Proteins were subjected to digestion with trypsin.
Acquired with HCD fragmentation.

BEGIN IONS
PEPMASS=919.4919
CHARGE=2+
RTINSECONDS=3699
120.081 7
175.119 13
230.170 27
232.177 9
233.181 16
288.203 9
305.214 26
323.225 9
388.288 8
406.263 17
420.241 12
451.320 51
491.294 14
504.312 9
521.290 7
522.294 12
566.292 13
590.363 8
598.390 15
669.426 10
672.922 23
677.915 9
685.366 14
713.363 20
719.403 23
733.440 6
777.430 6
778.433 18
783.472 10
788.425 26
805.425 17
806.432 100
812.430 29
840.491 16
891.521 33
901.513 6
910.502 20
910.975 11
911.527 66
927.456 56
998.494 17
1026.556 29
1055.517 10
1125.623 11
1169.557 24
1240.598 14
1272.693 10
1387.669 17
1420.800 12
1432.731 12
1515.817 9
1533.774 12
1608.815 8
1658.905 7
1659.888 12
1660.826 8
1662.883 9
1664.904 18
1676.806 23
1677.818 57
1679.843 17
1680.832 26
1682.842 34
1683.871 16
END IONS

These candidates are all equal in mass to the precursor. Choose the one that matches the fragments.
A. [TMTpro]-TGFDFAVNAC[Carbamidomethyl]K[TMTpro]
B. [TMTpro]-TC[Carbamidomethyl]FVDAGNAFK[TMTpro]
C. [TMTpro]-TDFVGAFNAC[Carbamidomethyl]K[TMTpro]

B, sequence [TMTpro]-TC[Carbamidomethyl]FVDAGNAFK[TMTpro]. Number of matched b and y ions: 4 for A, 20 for B and 5 for C.

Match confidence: almost certain
Peak assignments: imm F 120.081, tag ion 305.214, b1+ 406.263, y1+ 451.320, b2+ 566.292, y2+ 598.390, y3+ 669.426, a3+ 685.366, b3+ 713.363, y4+ 783.472, b4+ 812.430, y5+ 840.491, p-NH3++ 910.975, y6+ 911.527, b5+ 927.456, b6+ 998.494, y7+ 1026.556, b7+ 1055.517, y8+ 1125.623, b8+ 1169.557, b9+ 1240.598, y9+ 1272.693, b10+ 1387.669, y10+ 1432.731